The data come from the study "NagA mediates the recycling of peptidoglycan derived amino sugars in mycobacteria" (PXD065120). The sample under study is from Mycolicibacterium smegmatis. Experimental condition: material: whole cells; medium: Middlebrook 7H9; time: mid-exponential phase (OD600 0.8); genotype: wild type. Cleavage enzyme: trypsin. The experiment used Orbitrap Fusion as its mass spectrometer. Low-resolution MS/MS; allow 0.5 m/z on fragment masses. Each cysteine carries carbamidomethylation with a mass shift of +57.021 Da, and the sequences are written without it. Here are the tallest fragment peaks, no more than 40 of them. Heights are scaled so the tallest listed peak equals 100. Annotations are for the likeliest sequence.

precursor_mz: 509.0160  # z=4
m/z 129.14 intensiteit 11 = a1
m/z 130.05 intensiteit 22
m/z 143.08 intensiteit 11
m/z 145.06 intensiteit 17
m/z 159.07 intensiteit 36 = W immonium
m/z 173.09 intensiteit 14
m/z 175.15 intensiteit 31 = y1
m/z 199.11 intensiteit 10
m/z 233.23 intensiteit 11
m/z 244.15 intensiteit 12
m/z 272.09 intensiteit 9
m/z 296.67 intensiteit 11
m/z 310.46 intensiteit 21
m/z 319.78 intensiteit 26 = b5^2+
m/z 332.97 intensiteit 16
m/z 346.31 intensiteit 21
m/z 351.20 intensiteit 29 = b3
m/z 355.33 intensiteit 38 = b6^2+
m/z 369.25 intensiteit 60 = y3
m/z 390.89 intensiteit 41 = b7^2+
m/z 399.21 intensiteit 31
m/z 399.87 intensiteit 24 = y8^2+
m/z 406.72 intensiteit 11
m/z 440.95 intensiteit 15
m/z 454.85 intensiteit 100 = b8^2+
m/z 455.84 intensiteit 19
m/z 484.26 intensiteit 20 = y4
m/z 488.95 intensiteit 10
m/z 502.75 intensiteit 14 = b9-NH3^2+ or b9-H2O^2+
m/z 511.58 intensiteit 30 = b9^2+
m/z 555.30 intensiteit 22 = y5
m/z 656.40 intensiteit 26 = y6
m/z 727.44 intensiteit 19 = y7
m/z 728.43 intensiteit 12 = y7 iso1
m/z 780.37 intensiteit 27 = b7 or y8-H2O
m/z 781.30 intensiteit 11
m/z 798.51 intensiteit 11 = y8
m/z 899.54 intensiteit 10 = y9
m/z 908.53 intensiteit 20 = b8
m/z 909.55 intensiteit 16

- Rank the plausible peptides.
  RGHWTAAQLLTAATADGHR
Posterior probability: 0.99

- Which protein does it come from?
  Formiminoglutamate deiminase (hutF, A0QRN5), residues 341 to 359.

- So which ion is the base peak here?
  That's b8^2+ at m/z 454.85, in other words the first 8 residues (RGHWTAAQ), charge 2+.

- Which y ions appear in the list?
  y1, y3, y4, y5, y6, y7, y8 and y9.